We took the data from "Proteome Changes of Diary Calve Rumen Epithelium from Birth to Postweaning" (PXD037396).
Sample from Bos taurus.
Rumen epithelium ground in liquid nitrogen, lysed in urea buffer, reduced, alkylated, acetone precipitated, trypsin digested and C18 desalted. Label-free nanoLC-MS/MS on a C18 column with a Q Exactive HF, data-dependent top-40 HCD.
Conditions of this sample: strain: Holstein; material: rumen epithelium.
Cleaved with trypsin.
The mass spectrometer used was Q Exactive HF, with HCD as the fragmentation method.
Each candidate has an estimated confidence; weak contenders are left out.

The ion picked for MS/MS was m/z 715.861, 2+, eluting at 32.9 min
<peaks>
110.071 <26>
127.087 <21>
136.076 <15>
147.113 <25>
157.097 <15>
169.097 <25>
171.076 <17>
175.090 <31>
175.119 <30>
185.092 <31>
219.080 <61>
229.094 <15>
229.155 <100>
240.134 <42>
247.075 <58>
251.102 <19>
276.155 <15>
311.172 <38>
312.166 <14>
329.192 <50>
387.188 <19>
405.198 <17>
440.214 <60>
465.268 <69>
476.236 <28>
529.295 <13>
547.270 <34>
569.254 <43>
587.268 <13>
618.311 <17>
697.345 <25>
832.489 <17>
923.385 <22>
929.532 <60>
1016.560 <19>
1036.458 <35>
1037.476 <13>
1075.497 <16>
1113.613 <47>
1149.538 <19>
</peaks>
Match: DMAPSPGIETTLAK
Assignment confidence: 90%
Modified residues: none
Calculated monoisotopic mass: 1429.7123 Da
Matched intensity: 29%
Backbone bonds with an ion: 6 of 13
From protein: Microtubule-associated protein 4 (MAP4, P36225)
Location: 452-465
Taxon: Bos taurus
Measured neutral mass: 1429.707 Da
Stretches of unproven order: D1-M2, G7-A13
Fragment matches:
* 147.113 = y_1
* 219.080 = a_2
* 247.075 = b_2
* 465.268 = y_9++
* 832.489 = y_8
* 929.532 = y_9
* 1016.560 = y_10
* 1113.613 = y_11